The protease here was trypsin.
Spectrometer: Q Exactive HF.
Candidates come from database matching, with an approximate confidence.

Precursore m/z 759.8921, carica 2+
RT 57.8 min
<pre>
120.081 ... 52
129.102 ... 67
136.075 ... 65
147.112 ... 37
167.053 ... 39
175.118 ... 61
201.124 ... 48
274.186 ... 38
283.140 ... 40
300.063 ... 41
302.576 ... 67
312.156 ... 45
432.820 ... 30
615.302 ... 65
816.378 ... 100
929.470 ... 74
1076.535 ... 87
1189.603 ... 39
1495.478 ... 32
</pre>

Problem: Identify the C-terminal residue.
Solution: Arginine [R].

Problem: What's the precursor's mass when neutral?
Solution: 1517.770 Da. Working: subtract the proton mass 1.00728 from the m/z, then multiply by 2.

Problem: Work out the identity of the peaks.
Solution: 120.08 = imm F, 175.12 = y1, 201.12 = b2, 274.19 = y2, 312.16 = b3-H2O, 615.30 = y5, 816.38 = y7, 929.47 = y8, 1076.54 = y9, 1189.60 = y10

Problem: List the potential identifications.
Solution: VTELFLSNPDEVR
Estimated probability: 0.99
Alternatives: n/a

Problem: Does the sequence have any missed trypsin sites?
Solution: None present.

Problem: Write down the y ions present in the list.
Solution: y1, y2, y5, y7, y8, y9 and y10.

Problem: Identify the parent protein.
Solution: Aminomethyltransferase (ASPBRDRAFT_149724, A0A1L9UQT6), residues 311 to 323.

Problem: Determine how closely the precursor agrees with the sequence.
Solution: Against the calculated m/z of 759.8936, the error is -1.9 ppm.